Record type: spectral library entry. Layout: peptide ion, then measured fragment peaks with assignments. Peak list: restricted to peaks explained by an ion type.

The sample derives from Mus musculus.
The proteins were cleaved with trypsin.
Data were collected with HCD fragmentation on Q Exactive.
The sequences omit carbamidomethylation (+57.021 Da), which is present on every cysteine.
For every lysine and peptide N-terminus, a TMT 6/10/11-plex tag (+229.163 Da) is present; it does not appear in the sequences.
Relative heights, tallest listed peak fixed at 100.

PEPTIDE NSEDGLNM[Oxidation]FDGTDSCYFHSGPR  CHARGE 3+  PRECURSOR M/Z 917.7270
110.072 25 H immonium
120.081 44 F immonium
136.076 10 Y immonium
175.119 17 y(1)
225.098 7 HS internal
230.170 50 cleaved tag
255.145 10 y(2)-NH3
262.086 14 NM[Oxidation] internal
272.172 10 y(2)
285.135 7 FH internal
316.218 6 a(1)
329.193 29 y(3)
344.213 25 b(1)
403.251 10 a(2)
416.226 66 y(4)
431.246 21 b(2)
532.293 9 a(3)
553.285 48 y(5)
555.742 6 y(9)++
560.288 31 b(3)
675.315 88 b(4)
700.353 31 y(6)
714.327 7 b(5)-H2O
732.337 100 b(5)
817.426 32 a(6)
827.411 8 b(6)-H2O
845.421 57 b(6)
863.415 26 y(7)
959.464 42 b(7)
1023.447 11 y(8)
1042.500 9 b(8)-CH4SO
1110.479 21 y(9)
1225.506 10 y(10)
1383.573 11 y(12)
How sure: very strong, 99%

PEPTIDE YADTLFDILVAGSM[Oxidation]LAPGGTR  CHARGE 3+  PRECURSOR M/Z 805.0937
120.081 66 F immonium
136.076 4 Y immonium
155.082 6 PG internal
175.119 13 y(1)
185.165 5 LV-CO internal
201.124 12 DI-CO internal
212.103 5 PGG internal
213.160 5 LV internal
226.119 12 APG internal
229.118 9 DI internal
230.170 22 cleaved tag
233.165 11 LF-CO internal
261.160 10 LF internal
263.103 25 FD internal
313.151 5 PGGT internal
376.187 13 LFD internal
464.272 6 b(2)
470.237 7 y(5)-NH3
487.263 100 y(5)
558.304 27 y(6)
579.296 16 b(3)
662.337 8 b(4)-H2O
671.384 9 y(7)
680.345 37 b(4)
754.423 5 y(8)-CH4SO
775.421 7 b(5)-H2O
793.430 45 b(5)
898.472 16 y(10)-CH4SO
940.497 5 b(6)
962.474 5 y(10)
969.514 5 y(11)-CH4SO
1055.525 58 b(7)
1168.610 6 b(8)
How sure: very strong, 99%